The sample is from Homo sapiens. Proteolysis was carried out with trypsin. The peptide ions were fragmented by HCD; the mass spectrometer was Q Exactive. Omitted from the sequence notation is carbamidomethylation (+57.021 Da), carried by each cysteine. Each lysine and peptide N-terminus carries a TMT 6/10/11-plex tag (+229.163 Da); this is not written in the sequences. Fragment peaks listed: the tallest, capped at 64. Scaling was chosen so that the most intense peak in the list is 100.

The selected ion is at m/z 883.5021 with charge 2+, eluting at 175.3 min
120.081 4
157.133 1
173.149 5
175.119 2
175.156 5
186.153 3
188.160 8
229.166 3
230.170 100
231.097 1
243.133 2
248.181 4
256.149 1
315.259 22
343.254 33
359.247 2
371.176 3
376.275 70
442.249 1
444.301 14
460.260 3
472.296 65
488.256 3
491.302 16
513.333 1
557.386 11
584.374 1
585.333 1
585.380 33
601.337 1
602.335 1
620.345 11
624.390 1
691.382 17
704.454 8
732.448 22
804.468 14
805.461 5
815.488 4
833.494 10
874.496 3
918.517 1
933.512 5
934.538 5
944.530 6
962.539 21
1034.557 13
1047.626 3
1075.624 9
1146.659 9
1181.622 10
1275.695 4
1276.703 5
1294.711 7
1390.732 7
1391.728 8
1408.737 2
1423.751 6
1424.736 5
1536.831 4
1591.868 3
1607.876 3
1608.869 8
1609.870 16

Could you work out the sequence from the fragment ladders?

For the precursor at m/z 883.5021 in charge state 2+, the neutral mass is 1764.990 Da.

y ions read from the C-terminal end; the starting point is water plus a proton (19.018):
y1 376.275: +357.257 = K(+229.16)
y2 491.302: +115.027 = D
y3 620.345: +129.043 = E
y4 691.382: +71.037 = A
y5 804.468: +113.086 = L/I
y6 933.512: +129.044 = E
y7 1034.557: +101.045 = T
y8 1181.622: +147.065 = F
y9 1294.711: +113.089 = L/I
y10 1423.751: +129.040 = E
Delta mass, final y ion to intact peptide (MH+): 342.25 = L/I with the terminal +229.16

b series, N-terminal residue first, counted from a proton (1.007):
b1 343.254: +342.247 = L/I with the terminal +229.16
b2 472.296: +129.042 = E
b3 585.380: +113.084 = L/I
b4 732.448: +147.068 = F
b5 833.494: +101.046 = T
b6 962.539: +129.045 = E
b7 1075.624: +113.085 = L/I
b8 1146.659: +71.035 = A
b9 1275.695: +129.036 = E
b10 1390.732: +115.037 = D
Spacing between the final b ion and MH+ minus water: 357.25 = K(+229.16)

The matched peptide reads LELFTELAEDK and has a calculated mass of 1764.992 Da. The mass differences alone cannot distinguish L from I.

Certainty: firm
Ion assignments:
120.081 immonium F
230.170 intact tag
231.097 int. TE
243.133 int. EL
315.259 a1
343.254 b1
359.247 y1-17
376.275 y1
444.301 a2
472.296 b2
491.302 y2
557.386 a3
585.380 b3
602.335 y3-18
620.345 y3
691.382 y4
704.454 a4
732.448 b4
804.468 y5
815.488 b5-18
833.494 b5
874.496 prec-18^2
933.512 y6
934.538 a6
944.530 b6-18
962.539 b6
1034.557 y7
1047.626 a7
1075.624 b7
1146.659 b8
1181.622 y8
1275.695 b9
1276.703 y9-18
1294.711 y9
1390.732 b10
1391.728 b10 13C
1423.751 y10